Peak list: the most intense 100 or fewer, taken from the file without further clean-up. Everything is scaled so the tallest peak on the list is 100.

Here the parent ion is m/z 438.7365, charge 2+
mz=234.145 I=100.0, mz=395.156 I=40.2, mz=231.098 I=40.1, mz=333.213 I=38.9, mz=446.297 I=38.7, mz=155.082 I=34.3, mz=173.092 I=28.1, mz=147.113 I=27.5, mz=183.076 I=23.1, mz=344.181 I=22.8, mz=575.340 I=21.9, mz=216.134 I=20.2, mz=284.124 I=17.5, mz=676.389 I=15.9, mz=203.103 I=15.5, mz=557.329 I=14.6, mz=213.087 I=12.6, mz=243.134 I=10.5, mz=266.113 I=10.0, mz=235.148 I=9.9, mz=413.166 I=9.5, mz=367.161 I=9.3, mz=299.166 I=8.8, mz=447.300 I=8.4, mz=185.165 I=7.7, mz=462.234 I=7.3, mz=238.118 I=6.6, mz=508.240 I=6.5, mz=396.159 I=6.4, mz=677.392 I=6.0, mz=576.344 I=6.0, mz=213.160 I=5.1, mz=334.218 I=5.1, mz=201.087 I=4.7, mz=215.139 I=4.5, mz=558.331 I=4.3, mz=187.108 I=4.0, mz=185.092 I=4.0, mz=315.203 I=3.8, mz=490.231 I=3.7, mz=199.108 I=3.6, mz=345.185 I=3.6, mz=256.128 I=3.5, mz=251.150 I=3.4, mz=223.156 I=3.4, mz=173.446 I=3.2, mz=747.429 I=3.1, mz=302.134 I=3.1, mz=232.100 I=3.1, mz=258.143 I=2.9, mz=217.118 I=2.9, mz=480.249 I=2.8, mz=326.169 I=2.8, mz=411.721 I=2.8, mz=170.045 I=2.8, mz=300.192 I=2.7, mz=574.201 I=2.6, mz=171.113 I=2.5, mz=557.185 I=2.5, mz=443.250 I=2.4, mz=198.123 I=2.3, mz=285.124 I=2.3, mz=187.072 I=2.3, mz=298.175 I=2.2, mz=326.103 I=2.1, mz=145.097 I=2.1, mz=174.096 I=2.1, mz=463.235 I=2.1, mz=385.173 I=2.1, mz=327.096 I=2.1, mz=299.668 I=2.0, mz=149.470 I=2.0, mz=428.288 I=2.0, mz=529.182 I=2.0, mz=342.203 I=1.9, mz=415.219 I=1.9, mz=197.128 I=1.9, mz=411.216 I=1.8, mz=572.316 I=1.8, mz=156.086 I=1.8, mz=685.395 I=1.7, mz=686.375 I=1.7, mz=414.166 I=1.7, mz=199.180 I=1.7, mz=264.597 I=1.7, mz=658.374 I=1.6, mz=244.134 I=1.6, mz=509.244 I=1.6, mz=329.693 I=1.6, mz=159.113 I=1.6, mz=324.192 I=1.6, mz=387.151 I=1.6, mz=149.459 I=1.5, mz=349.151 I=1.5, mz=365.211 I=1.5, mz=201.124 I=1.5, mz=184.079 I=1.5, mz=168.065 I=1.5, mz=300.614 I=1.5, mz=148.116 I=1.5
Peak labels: 147.113 (y1 +K), 234.145 (y2 +S), 333.213 (y3 +V), 446.297 (y4 +L), 575.340 (y5 +E), 676.389 (y6 +T), 747.429 (y7 +A), 201.087 (b2 +EA), 302.134 (b3 +T), 216.134 (y2-H2O), 217.118 (y2-NH3), 315.203 (y3-H2O), 428.288 (y4-H2O), 215.139 (y4-NH3++), 557.329 (y5-H2O), 658.374 (y6-H2O), 329.693 (y6-H2O++), 365.211 (y7-H2O++), 183.076 (b2-H2O), 284.124 (b3-H2O), 413.166 (b4-H2O), 173.092 (a2), 159.113 (int. VS-CO), 185.165 (int. LV-CO), 187.108 (int. VS), 203.103 (int. TE-CO), 213.087 (int. TE-H2O), 213.160 (int. LV), 231.098 (int. TE), 243.134 (int. EL), 300.192 (int. LVS), 324.192 (int. ELV-H2O), 326.169 (int. TEL-H2O), 342.203 (int. ELV), 344.181 (int. TEL), 415.219 (int. ATEL), 443.250 (int. TELV), 148.116 (y1 iso1), 174.096 (a2 iso1), 184.079 (b2-H2O iso1), 232.100 (int. TE iso1), 235.148 (y2 iso1), 334.218 (y3 iso1), 345.185 (int. TEL iso1), 414.166 (b4-H2O iso1), 447.300 (y4 iso1), 558.331 (y5-H2O iso1), 576.344 (y5 iso1), 677.392 (y6 iso1)
Call: EATELVSK (very high)
Mods: none
Formula: C37H65N9O15
Precursor error: -1.8 ppm
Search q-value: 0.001
Protein match: Cell wall binding protein cwp2 (cwp2, Q183M5)
Residues: 39-46
Organism: Clostridioides difficile
Stretches of unproven order: none

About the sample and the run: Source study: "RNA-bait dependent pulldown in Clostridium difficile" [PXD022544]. The origin of the sample is Clostridioides difficile 630. Recorded for this sample: strain: 630; material: cell lysate; extract: RNA-bait pull-down eluate (streptavidin beads). Digested with trypsin. Measured on Orbitrap Fusion (HCD).